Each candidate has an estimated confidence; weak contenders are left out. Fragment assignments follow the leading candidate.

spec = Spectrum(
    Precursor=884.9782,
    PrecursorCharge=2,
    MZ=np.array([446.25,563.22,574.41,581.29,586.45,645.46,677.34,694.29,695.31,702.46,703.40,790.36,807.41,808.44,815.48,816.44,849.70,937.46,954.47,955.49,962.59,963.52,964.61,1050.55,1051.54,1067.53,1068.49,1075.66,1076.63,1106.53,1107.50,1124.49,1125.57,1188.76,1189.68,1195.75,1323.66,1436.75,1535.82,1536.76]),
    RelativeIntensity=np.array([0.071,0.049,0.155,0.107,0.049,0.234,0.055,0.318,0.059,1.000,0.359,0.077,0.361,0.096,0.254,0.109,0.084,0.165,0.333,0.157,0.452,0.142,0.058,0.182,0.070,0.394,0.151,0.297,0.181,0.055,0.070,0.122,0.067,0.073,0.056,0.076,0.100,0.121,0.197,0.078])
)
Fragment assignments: y4 446.25 | y5 +Q 574.41 | y6 +A 645.46 | y7 +G 702.46 | y8 +L 815.48 | y9 +F 962.59 | y10 +I 1075.66 | y11 +I 1188.76 | b5 581.29 | b6 +I 694.29 | b7 +I 807.41 | b8 +F 954.47 | b9 +L 1067.53 | b10 +G 1124.49 | b11 +A 1195.75 | b12 +Q 1323.66 | b13 +I 1436.75 | b14 +V 1535.82 | b5-H2O 563.22 | b6-NH3 677.34 | b7-NH3 790.36 | b8-NH3 937.46 | b9-NH3 1050.55 | b10-H2O 1106.53 | b10-NH3 1107.50 | b6+i 695.31 | y7+i 703.40 | b7+i 808.44 | y8+i 816.44 | b8+i 955.49 | y9+i 963.52 | b9-NH3+i 1051.54 | b9+i 1068.49 | y10+i 1076.63 | b10+i 1125.57 | y11+i 1189.68 | b14+i 1536.76
Ranked matches:
* (cam)-SGYSEIIFLGAQIVSK (confidence 0.65)
* SGYSE(cam)IIFLGAQIVSK (confidence 0.05)
* none of these (confidence 0.30)
These differ only in where the modification sits.

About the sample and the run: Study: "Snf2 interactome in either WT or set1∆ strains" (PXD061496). In terms of species, the sample is from Saccharomyces cerevisiae. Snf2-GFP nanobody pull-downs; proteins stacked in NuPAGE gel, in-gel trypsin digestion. The sample: material: Snf2-GFP affinity purification; extract: GFP nanobody pull-down, in-gel trypsin digest. Protease used: trypsin. Recorded on Orbitrap Fusion. Fragment masses are of low resolution, good to about 0.5 m/z.